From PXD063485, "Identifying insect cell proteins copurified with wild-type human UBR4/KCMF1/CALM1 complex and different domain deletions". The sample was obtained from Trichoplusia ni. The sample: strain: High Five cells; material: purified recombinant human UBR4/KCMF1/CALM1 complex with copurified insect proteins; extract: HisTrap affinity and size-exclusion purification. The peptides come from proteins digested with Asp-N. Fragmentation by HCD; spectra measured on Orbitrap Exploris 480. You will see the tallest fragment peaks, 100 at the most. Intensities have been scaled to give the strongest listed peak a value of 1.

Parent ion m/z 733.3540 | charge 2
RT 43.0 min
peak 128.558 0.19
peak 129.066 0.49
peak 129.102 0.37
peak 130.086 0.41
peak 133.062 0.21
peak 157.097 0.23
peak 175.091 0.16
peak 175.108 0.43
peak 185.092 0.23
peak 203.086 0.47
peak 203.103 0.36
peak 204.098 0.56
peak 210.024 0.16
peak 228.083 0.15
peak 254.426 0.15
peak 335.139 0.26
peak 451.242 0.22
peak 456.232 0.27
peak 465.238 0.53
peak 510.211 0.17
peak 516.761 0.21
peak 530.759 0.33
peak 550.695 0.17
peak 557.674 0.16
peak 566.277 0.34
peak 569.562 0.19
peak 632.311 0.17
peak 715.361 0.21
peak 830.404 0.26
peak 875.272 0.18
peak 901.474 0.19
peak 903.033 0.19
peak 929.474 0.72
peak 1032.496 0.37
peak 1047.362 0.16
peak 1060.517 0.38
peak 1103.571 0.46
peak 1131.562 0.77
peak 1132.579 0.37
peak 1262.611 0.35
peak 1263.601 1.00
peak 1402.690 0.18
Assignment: TTPSVSRDSTVMAGG
Reliability: 90%
Other contenders: none
Mods: none
Error: +3.8 ppm
Share of listed intensity explained: 43%
Backbone bonds with an ion: 5 of 14
Protein's organism: Trichoplusia ni
Specificity: one end was not made by the enzyme
Residues the ladder does not order: P3-T10
Peaks accounted for: y2 133.06; a2 175.11; b2-18 185.09; b2 203.10; y3 204.10; y4 335.14; b10^2 516.76; b11^2 566.28; y13^2 632.31; b10 1032.50; a11 1103.57; b11 1131.56; b12 1262.61; y13 1263.60